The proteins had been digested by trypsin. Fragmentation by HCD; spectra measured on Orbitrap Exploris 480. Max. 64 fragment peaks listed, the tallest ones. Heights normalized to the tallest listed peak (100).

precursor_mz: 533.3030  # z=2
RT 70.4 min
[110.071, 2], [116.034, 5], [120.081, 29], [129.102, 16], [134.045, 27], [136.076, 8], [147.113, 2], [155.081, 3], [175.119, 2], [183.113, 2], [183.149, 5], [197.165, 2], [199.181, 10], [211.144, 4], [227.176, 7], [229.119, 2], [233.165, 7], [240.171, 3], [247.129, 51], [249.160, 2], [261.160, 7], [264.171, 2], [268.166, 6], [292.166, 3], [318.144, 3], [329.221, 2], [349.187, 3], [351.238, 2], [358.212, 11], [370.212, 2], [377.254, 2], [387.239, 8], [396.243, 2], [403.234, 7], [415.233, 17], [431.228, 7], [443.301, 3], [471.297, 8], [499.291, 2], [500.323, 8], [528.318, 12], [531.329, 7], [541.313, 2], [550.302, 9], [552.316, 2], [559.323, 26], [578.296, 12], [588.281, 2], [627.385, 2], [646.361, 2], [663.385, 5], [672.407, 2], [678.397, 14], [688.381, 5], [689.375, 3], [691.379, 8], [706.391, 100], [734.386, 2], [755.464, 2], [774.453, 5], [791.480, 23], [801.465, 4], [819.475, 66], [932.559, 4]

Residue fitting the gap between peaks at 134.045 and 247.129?
A residue mass of 113.084, that of leucine or isoleucine (L/I), matches the observed gap of 113.084.

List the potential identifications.
KYGPLFILD
Match confidence: 99%

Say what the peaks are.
{"y1-H2O": 116.034, "imm. F": 120.081, "y1": 134.045, "imm. Y": 136.076, "internal-GP": 155.081, "internal-PL-CO": 183.149, "internal-IL-CO": 199.181, "internal-PL": 211.144, "internal-IL": 227.176, "y2-H2O": 229.119, "internal-LF-CO": 233.165, "y2": 247.129, "internal-LF": 261.160, "a2": 264.171, "internal-GPL": 268.166, "b2": 292.166, "internal-YGP": 318.144, "b3": 349.187, "internal-PLF": 358.212, "internal-GPLF": 415.233, "internal-YGPL": 431.228, "internal-PLFI": 471.297, "a5": 531.329, "b5-H2O": 541.313, "b5": 559.323, "a6": 678.397, "b6-H2O": 688.381, "b6": 706.391, "a7": 791.480, "b7-H2O": 801.465, "b7": 819.475, "b8": 932.559}

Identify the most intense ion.
Assignment for m/z 706.391: b6, i.e. the first 6 residues (KYGPLF), charge 1+.

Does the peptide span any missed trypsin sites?
Count: 1. Location: after K1.